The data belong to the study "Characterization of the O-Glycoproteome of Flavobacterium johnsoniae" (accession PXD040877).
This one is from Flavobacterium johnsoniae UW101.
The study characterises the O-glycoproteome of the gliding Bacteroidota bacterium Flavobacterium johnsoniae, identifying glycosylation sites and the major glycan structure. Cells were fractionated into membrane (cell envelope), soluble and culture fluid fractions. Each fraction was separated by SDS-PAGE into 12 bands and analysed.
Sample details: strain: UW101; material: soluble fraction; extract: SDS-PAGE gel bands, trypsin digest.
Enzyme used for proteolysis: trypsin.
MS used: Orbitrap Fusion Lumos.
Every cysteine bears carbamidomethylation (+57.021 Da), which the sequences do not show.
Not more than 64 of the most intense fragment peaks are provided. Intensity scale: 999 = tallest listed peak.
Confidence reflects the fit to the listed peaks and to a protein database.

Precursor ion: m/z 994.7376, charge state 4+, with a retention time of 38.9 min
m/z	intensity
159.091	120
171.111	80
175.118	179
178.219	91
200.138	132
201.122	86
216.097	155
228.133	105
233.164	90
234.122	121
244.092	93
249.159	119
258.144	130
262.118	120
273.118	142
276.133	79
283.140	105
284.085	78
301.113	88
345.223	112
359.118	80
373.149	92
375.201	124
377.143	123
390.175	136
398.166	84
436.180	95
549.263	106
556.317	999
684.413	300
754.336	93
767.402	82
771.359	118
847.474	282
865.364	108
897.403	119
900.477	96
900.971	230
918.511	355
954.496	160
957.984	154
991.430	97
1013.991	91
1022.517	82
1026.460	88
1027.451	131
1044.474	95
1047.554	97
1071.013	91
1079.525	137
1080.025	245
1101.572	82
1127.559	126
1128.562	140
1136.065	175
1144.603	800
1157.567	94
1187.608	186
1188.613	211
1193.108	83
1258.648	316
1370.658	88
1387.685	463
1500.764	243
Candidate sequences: {"IGSSYFQNFIGSQYILNEN[Deamidated]GNKIENPEAYKPNAVR": "likely", "IGSSYFQNFIGSQYILNENGN[Deamidated]KIENPEAYKPNAVR": "long shot"}
These differ only in where the modification sits.
Source protein: Anaerobic ribonucleoside-triphosphate reductase (Fjoh_4058, A5FCK4)
Taxon: Flavobacterium johnsoniae
Neutral mass: 3974.921 Da
Peak annotations for the first candidate: 171.111 -> b2; 175.118 -> y1; 200.138 -> internal-LN-CO; 216.097 -> internal-SQ; 228.133 -> internal-LN; 234.122 -> internal-NF-CO; 244.092 -> internal-NE; 258.144 -> b3; 262.118 -> internal-NF; 273.118 -> internal-GSQ; 276.133 -> internal-FQ; 283.140 -> internal-PNA; 345.223 -> y3; 359.118 -> internal-NEN[Deamidated]; 375.201 -> internal-NFI; 390.175 -> internal-FQN; 398.166 -> internal-SYF; 436.180 -> internal-GSQY; 556.317 -> y5; 684.413 -> y6; 847.474 -> y7; 897.403 -> b8; 900.477 -> y16(2+); 918.511 -> y8; 957.984 -> y17(2+); 1013.991 -> y18-NH3(2+); 1026.460 -> b9-H2O; 1027.451 -> b9-NH3; 1044.474 -> b9; 1047.554 -> y9; 1071.013 -> y19-NH3(2+); 1079.525 -> y19(2+); 1080.025 -> y19(2+) isotope; 1127.559 -> y20-NH3(2+); 1136.065 -> y20(2+); 1144.603 -> y10; 1157.567 -> b10; 1258.648 -> y11; 1370.658 -> y12-NH3; 1387.685 -> y12; 1500.764 -> y13